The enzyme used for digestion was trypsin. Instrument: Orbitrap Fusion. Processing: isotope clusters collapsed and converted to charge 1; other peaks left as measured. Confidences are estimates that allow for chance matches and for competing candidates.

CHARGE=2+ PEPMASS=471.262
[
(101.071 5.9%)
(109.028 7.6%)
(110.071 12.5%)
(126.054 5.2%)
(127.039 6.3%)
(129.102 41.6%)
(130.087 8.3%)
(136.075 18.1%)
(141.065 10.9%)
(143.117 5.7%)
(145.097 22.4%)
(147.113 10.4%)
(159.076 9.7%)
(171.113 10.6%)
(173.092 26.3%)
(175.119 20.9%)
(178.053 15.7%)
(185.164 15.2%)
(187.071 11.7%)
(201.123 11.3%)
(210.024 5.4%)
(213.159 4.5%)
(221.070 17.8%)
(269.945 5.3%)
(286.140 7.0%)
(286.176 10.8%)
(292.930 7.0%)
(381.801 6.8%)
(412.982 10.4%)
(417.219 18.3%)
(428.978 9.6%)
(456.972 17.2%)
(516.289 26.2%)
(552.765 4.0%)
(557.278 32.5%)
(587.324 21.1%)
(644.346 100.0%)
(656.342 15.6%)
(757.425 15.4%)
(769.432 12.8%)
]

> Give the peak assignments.
175.119 y1
557.278 y5
656.342 y6
769.432 y7
173.092 b2
286.176 b3
145.097 a2

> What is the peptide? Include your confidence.
TALVGNPNR
P(correct): 0.98